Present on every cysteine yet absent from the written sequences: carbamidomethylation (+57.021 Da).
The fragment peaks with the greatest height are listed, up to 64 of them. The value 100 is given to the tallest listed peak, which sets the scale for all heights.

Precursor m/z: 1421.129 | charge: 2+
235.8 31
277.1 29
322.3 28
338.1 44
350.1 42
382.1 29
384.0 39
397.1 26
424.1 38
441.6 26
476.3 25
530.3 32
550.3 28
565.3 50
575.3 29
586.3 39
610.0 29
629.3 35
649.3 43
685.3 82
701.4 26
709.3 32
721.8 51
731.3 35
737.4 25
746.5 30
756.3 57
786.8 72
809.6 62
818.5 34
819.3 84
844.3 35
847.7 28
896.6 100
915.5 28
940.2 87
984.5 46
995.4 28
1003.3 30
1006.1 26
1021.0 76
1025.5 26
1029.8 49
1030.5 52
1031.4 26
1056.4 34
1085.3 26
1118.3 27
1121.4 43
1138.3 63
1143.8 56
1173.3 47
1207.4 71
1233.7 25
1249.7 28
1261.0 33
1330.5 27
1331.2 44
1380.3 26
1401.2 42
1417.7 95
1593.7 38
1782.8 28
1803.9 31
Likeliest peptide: AHENWYNDAGEAFSPQTNYAVGGNTK (highly likely)
Elemental formula: C124H173N35O43 | Monoisotopic mass: 2840.2426 Da | Intensity explained: 15% | Cleavages seen: 8 of 25 | Protein: Glucose-methanol-choline oxidoreductase (Tery_0275, Q119R7) | Position in protein: 62-87 | Neutral mass: 2840.243 Da | Residues the ladder does not order: A1-E3, N4-Y6, A9-S14, P15-N18, Y19-A20, G22-K26
Interpreted peaks:
ion	m/z
b3	338.1
y5	476.3
y6	575.3
y8	809.6
b7	915.5
y20++	1021.0
b8	1030.5
b8 M+1	1031.4
y12	1249.7
a12	1330.5

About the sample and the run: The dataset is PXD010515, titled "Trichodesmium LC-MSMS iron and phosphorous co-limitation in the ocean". The sample analysed here came from Trichodesmium erythraeum IMS101. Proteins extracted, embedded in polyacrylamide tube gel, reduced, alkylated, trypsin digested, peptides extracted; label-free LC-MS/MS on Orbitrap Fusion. Sample conditions: strain: IMS101. Digestion enzyme: trypsin. Acquisition was done on Orbitrap Fusion. Fragment tolerance: 0.5 m/z.